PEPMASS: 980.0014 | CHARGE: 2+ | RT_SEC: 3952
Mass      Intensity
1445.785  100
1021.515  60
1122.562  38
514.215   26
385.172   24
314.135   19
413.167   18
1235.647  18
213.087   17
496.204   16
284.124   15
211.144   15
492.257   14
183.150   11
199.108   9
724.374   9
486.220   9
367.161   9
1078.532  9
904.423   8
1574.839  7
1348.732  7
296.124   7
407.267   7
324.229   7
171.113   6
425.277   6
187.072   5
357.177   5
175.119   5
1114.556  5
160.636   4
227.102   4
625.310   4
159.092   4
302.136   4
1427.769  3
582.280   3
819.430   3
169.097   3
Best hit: TPDAEPLLTPAEVATMFR [near certain]
Elemental formula: C87H139N21O28S
Calculated mass: 1957.9819 Da
Precursor error: +3.2 ppm
Bonds covered: 10 of 17
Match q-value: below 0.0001
Taxon: Streptomyces peucetius
Precursor neutral mass: 1957.988 Da
Order not shown by the fragments: T1-P2, P10-V13, A14-F17
Peaks accounted for:
169.097: int PA
171.113: a2
175.119: y1
183.150: int PL-CO
187.072: int DA
199.108: b2
211.144: int PL
213.087: int PD
227.102: int EP
284.124: int PDA
296.124: b3-H2O
314.135: b3
324.229: int PLL
357.177: a4
367.161: b4-H2O
385.172: b4
413.167: int PDAE
425.277: int PLLT
486.220: a5
496.204: b5-H2O
514.215: b5
625.310: y5
819.430: b8-H2O
1021.515: y9
1122.562: y10
1235.647: y11
1348.732: y12
1427.769: y13-H2O
1445.785: y13
1574.839: y14

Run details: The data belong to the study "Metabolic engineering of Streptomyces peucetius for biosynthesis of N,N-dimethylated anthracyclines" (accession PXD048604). Origin (species): Streptomyces peucetius subsp. caesius. Protease used: trypsin. Measured on Q Exactive HF (HCD).